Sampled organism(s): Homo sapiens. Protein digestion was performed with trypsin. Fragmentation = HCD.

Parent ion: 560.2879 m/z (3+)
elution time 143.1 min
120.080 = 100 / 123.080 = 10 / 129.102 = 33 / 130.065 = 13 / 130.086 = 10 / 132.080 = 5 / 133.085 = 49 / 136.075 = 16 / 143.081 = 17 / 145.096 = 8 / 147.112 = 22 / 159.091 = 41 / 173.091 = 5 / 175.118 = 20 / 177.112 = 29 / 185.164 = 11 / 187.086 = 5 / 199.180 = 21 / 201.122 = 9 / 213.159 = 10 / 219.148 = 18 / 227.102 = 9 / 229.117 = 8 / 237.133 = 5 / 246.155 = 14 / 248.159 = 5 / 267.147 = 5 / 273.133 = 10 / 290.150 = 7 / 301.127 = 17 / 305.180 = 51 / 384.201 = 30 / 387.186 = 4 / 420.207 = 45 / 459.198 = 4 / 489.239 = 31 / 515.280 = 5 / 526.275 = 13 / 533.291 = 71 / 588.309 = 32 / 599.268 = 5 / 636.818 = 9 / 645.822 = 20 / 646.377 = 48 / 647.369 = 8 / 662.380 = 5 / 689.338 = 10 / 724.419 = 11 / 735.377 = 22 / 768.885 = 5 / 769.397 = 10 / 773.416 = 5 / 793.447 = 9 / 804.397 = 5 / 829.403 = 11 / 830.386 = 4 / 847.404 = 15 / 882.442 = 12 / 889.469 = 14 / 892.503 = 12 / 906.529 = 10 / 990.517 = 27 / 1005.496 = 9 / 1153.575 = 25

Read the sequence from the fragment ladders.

With m/z 560.2879 and charge 3+, the precursor has a neutral mass of 1677.842 Da.

y ladder from the C-terminus, baseline water + proton = 19.018:
y1 147.112: +128.094 = K
y2 248.159: +101.047 = T
y3 305.180: +57.021 = G
y4 420.207: +115.027 = D
y5 533.291: +113.084 = L/I
y6 646.377: +113.086 = L/I
y8 889.469: +243.092 = perhaps D + Q, or E + N, or G + W (order unknown)
y9 990.517: +101.048 = T
y10 1153.575: +163.058 = Y
End of the y ladder to MH+: 525.27 = a gap (residues unknown)

Reading the b ions from the N-terminus, with a proton (1.007) as the start:
b ion 143.081: +142.074 = a mass that would fit A + A
b ion 290.150: +147.069 = F
b ion 526.275: +236.125 = perhaps H + V (order unknown)
b ion 689.338: +163.063 = Y
b ion 847.404: +158.066 = perhaps A + S, or G + T (order unknown)

Joining the ladders at b 847.404 and y 889.469: 57.02 = G
Joining the ladders at b 847.404 and y 646.377: 186.08 = W

Result: [gap 142.074]F[gap 236.125]YTGWLLDGTK, incomplete where a mass is shown. I and L are not distinguished.

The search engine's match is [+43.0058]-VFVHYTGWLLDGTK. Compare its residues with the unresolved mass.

142.074 = [+43.0058]-V (calculated 142.074)
236.125 = VH (calculated 236.127)
Its calculated mass is 1677.851 Da, and the precursor gives 1677.842.

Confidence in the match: 0.99
Fragment annotation: 147.112 = y1 | 248.159 = y2 | 305.180 = y3 | 420.207 = y4 | 533.291 = y5 | 267.147 = y5²⁺ | 646.377 = y6 | 889.469 = y8 | 990.517 = y9 | 1153.575 = y10 | 645.822 = y11²⁺ | 768.885 = y13²⁺ | 143.081 = b1 | 290.150 = b2 | 526.275 = b4 | 689.338 = b5 | 847.404 = b7 | 129.102 = y1-H2O | 130.086 = y1-NH3 | 515.280 = y5-H2O | 636.818 = y11-H2O²⁺ | 829.403 = b7-H2O | 201.122 = int. LD-CO | 229.117 = int. LD | 237.133 = int. VH | 273.133 = int. HY-CO | 301.127 = int. HY | 384.201 = int. FVH | 387.186 = int. LDGT | 459.198 = int. HYTG | 120.080 = Imm-F | 136.075 = Imm-Y | 159.091 = Imm-W